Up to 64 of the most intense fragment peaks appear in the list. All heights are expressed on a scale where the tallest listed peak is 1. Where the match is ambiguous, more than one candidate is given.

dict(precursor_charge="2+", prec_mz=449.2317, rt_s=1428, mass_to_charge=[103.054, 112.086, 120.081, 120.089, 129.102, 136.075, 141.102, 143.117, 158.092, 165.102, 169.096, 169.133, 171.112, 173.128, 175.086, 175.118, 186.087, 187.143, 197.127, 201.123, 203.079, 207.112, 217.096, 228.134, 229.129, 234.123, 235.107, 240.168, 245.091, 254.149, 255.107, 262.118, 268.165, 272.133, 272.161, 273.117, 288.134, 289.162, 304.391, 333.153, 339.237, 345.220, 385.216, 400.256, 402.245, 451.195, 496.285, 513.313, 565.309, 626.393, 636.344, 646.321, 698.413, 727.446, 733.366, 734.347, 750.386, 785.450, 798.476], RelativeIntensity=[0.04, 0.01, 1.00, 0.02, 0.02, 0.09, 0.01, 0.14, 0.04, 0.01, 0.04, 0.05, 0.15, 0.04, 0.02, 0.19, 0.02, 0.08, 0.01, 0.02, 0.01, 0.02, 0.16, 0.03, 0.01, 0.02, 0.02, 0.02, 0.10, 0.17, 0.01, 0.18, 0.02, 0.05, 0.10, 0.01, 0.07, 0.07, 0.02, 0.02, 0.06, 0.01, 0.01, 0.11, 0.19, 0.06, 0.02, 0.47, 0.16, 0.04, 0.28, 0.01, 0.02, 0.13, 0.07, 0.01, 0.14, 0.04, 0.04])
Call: FNAYLNR
Estimated confidence: 99%
Not ruled out: nothing close
Mods: none | Molecular formula: C41H60N12O11 | Precursor error: -1.8 ppm | Share of listed intensity explained: 54% | Backbone bonds with an ion: 6 of 6 | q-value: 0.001 | Source protein: CSD domain-containing protein (PCOR1329_LOCUS49602, A0ABN9ULG4) | Residues: 183-189 | Precursor neutral mass: 896.449 Da | Order not shown by the fragments: none
Ions assigned: 120.08 = imm. F, 636.34 = y5, 175.12 = y1, 402.25 = y3, 262.12 = b2, 565.31 = y4, 750.39 = y6, 245.09 = b2-NH3, 136.08 = imm. Y, 733.37 = y6-NH3, 289.16 = y2, 272.13 = y2-NH3, 158.09 = y1-NH3, 228.13 = internal-LN, 234.12 = a2, 333.15 = b3, 235.11 = internal-AY, 186.09 = internal-NA, 207.11 = internal-AY-CO, 385.22 = y3-NH3, 112.09 = imm. R-NH3

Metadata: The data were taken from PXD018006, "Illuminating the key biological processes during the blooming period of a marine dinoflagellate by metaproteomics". The sample under study is from Prorocentrum donghaiense. Experimental condition: material: cells (field phytoplankton); setting: coastal sea, dinoflagellate bloom area; extract: tryptic peptides, high-pH reversed-phase fraction. The proteins were cleaved with trypsin. MS2 spectra: HCD, acquired on Q Exactive HF.